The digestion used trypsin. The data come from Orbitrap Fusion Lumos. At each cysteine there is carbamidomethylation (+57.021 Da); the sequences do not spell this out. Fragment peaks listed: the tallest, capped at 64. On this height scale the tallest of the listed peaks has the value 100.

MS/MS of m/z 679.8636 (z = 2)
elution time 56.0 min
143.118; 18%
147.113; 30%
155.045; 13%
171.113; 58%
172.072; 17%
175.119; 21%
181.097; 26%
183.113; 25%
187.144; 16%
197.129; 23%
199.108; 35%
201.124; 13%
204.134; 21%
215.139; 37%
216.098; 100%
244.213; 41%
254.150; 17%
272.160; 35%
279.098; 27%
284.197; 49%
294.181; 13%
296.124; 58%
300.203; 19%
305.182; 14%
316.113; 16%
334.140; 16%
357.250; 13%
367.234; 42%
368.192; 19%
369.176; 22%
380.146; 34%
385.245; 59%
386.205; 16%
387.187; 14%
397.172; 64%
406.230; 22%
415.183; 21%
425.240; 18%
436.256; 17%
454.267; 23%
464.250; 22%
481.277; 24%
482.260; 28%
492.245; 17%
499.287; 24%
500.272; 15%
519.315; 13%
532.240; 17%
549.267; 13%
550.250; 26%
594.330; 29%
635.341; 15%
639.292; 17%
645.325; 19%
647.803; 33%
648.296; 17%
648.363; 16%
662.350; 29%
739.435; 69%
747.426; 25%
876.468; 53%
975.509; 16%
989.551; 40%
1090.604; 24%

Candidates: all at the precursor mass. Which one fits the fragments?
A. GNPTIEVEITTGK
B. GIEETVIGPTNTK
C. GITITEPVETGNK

Option A: GNPTIEVEITTGK. Matched ions (b and y): 12 for A, 2 for B and 4 for C.

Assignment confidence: confident
Marked peaks:
147.113 y1
155.045 b2-NH3
172.072 b2
204.134 y2
305.182 y3
406.230 y4
519.315 y5
594.330 y11^2+
648.363 y6
747.426 y7
876.468 y8
989.551 y9
1090.604 y10